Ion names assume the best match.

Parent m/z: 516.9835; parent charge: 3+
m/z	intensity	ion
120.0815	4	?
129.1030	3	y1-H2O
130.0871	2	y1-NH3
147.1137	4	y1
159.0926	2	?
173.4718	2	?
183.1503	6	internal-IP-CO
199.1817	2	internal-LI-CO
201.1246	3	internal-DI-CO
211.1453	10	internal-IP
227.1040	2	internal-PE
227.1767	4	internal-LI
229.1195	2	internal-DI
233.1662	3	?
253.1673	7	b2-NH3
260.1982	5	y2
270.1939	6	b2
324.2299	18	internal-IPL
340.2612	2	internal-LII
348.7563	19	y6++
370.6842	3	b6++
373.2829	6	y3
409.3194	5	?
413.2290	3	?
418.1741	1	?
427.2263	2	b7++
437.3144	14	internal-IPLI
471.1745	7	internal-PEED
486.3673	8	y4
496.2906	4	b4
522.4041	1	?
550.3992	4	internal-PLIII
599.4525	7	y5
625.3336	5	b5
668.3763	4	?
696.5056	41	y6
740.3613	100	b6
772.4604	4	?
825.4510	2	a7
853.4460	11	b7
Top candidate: LRPEEDIPLIIIK - 99%
PTMs: none
Formula: C72H125N17O20
Monoisotopic mass: 1547.9287 Da
Share of listed intensity explained: 91%
Bond coverage: 10 of 12
Cleavage: one end was not made by the enzyme

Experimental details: The specimen is from Candidatus Kuenenia stuttgartensis. Cell extract of the anammox bacterium Kuenenia stuttgartiensis strain CSTR1 was separated by size exclusion chromatography into 0.5 mL fractions. Each fraction and the crude extract were analysed by shotgun proteomics to map protein elution profiles. French press lysis, SEC (Superdex 200, 100 mM ammonium bicarbonate), GAPDH internal standard, DTT/IAA, trypsin digestion, C18 desalting, nano-LC-MS/MS on Orbitrap Fusion, 60 min gradient. Conditions of this sample: run type: fraction series; strain: CSTR1; material: cell extract; extract: size exclusion fraction F3 (0.5 mL); fraction: F3. Protease for the digest: trypsin. Mass spectrometer: Orbitrap Fusion. Fragmentation method: HCD.